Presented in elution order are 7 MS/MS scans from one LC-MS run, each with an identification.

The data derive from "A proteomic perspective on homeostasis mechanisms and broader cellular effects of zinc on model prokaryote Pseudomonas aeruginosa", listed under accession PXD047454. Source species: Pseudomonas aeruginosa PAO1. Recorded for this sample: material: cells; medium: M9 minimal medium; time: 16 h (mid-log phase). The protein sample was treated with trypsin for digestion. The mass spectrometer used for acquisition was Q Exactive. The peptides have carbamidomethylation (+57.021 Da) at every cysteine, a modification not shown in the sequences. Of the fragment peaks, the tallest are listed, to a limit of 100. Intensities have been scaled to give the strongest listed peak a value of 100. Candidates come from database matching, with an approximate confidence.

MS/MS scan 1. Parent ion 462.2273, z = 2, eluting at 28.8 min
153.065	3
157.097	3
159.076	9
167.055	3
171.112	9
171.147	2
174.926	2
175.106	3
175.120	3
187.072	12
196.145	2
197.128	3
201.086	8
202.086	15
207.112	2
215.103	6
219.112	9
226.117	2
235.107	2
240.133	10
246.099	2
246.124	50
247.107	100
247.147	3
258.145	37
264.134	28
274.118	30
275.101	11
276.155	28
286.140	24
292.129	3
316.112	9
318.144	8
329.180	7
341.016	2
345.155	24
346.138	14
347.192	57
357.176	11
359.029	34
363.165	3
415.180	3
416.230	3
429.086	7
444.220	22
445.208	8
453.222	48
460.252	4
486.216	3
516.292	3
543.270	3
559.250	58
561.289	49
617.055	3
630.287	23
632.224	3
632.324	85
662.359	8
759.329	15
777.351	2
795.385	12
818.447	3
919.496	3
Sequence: QYAVDAEK
Confidence: near certain, 99%
Explained intensity: 68%; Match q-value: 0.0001; Taxon: Pseudomonas aeruginosa; Stretches of unproven order: V4-D5, E7-K8
Assigned peaks: 276.155 y2, 347.192 y3, 561.289 y5, 632.324 y6, 795.385 y7, 292.129 b2, 363.165 b3, 258.145 y2-H2O, 329.180 y3-H2O, 274.118 b2-H2O, 275.101 b2-NH3, 345.155 b3-H2O, 346.138 b3-NH3, 444.220 b4-H2O, 445.208 b4-NH3, 559.250 b5-H2O, 630.287 b6-H2O, 759.329 b7-H2O, 264.134 a2, 453.222 prec-H2O++, 159.076 internal DA-CO, 171.112 internal AV, 187.072 internal DA, 201.086 internal AE, 207.112 internal YA-CO, 215.103 internal VD, 235.107 internal YA, 286.140 internal AVD, 316.112 internal DAE, 357.176 internal AVDA, 415.180 internal VDAE

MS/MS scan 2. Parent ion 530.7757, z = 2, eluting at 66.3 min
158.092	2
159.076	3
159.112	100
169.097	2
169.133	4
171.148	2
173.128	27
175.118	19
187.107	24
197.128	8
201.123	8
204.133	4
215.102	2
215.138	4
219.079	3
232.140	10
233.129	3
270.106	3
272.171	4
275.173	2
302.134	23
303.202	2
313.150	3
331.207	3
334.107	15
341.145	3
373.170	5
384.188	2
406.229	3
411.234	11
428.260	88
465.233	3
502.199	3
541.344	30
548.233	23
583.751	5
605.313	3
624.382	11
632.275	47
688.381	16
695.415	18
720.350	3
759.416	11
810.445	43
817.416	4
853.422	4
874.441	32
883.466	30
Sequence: SVDAM[Oxidation]IPVGR
Confidence: near certain, 99%
Explained intensity: 71%; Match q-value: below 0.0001; Taxon: Pseudomonas aeruginosa; Stretches of unproven order: S1-V2
Assigned peaks: 175.118 y1, 232.140 y2, 331.207 y3, 428.260 y4, 541.344 y5, 688.381 y6, 759.416 y7, 874.441 y8, 187.107 b2, 302.134 b3, 373.170 b4, 158.092 y1-NH3, 411.234 y4-NH3, 624.382 y6-CH4SO, 695.415 y7-CH4SO, 810.445 y8-CH4SO, 169.097 b2-H2O, 502.199 b5-H2O, 159.112 a2, 169.133 internal PV-CO, 197.128 internal PV, 215.102 internal VD, 219.079 internal AM[Oxidation], 334.107 internal DAM[Oxidation]

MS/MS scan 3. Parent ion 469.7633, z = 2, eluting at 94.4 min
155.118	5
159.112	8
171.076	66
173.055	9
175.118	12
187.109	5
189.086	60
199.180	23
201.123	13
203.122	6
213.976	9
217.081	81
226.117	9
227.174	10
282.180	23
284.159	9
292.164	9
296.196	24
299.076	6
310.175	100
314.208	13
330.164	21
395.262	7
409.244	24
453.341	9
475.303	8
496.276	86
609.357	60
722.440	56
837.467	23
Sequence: TDLISVYK
Confidence: near certain, 99%
Explained intensity: 78%; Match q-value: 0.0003; Taxon: Pseudomonas aeruginosa; Stretches of unproven order: Y7-K8
Assigned peaks: 310.175 y2, 409.244 y3, 496.276 y4, 609.357 y5, 722.440 y6, 837.467 y7, 217.081 b2, 330.164 b3, 292.164 y2-H2O, 189.086 a2, 159.112 internal SV-CO, 187.109 internal SV, 199.180 internal LI-CO, 201.123 internal IS, 227.174 internal LI, 296.196 internal LIS-H2O, 314.208 internal LIS

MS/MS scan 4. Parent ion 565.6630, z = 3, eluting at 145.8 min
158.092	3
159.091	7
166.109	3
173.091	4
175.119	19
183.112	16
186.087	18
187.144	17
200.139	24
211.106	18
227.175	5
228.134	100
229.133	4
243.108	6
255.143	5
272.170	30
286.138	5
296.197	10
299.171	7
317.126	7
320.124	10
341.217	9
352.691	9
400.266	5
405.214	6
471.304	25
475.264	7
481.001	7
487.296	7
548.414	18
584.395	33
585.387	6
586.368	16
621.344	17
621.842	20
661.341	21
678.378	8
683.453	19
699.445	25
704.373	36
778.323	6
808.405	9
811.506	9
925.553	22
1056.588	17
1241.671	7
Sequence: LNILGQMNQVIAKPR
Confidence: near certain, 99%
Explained intensity: 63%; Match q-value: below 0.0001; Taxon: Pseudomonas aeruginosa; Stretches of unproven order: L1-N2, G5-Q6
Assigned peaks: 175.119 y1, 272.170 y2, 400.266 y3, 471.304 y4, 584.395 y5, 683.453 y6, 811.506 y7, 925.553 y8, 1056.588 y9, 1241.671 y11, 621.344 y11++, 228.134 b2, 341.217 b3, 158.092 y1-NH3, 255.143 y2-NH3, 211.106 b2-NH3, 200.139 a2, 186.087 internal GQ, 227.175 internal IL, 243.108 internal NQ, 299.171 internal LGQ, 317.126 internal GQM, 621.842 y11++ isotope

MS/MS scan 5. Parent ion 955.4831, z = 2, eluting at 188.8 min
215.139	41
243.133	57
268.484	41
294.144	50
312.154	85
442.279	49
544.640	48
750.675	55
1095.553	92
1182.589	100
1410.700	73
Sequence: ELSVADLSYDLDTLEVK
Confidence: very likely, 90%
Explained intensity: 65%; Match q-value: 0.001; Taxon: Pseudomonas aeruginosa; Stretches of unproven order: E1-L2, S3-A5, D6-L7, Y9-K17
Assigned peaks: 1095.553 y9, 1182.589 y10, 1410.700 y12, 243.133 b2, 312.154 b3-H2O, 215.139 a2

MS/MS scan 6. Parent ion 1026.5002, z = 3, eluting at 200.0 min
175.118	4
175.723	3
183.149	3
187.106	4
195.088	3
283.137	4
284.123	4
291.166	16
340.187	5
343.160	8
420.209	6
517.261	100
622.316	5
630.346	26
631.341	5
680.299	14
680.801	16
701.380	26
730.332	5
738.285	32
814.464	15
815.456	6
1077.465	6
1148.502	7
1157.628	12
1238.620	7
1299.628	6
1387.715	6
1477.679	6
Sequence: CPDHDIPLEAQTVSQMVDQVLALPEGSK
Confidence: very likely, 90%
Explained intensity: 80%; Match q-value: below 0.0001; Taxon: Pseudomonas aeruginosa; Stretches of unproven order: C1-I6, P7-E9, Q11-V20, G26-K28
Assigned peaks: 291.166 y3, 420.209 y4, 517.261 y5, 630.346 y6, 701.380 y7, 814.464 y8, 738.285 b6, 1077.465 b9, 1148.502 b10, 680.299 b12-H2O++, 680.801 b12-NH3++, 730.332 b13-NH3++, 187.106 internal VS, 284.123 internal PEG, 340.187 internal PLE, 343.160 internal VDQ

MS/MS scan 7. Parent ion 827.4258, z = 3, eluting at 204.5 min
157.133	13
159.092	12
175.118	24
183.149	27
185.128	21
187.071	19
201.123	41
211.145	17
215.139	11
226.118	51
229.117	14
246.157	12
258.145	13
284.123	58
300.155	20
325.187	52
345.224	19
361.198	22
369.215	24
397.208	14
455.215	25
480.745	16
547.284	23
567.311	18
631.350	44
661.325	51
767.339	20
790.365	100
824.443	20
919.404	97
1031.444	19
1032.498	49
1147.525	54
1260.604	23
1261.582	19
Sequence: ADPLPQVLESAVLDLEENSDVAR
Confidence: near certain, 99%
Explained intensity: 75%; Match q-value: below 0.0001; Taxon: Pseudomonas aeruginosa; Stretches of unproven order: A1-D2, P5-V12, S19-D20
Assigned peaks: 175.118 y1, 246.157 y2, 345.224 y3, 547.284 y5, 661.325 y6, 790.365 y7, 919.404 y8, 1032.498 y9, 1147.525 y10, 1260.604 y11, 187.071 b2, 284.123 b3, 397.208 b4, 369.215 a4, 183.149 internal PL-CO, 201.123 internal LD-CO, 211.145 internal PL, 226.118 internal PQ, 229.117 internal LD, 258.145 internal SAV, 325.187 internal PQV, 567.311 internal PQVLE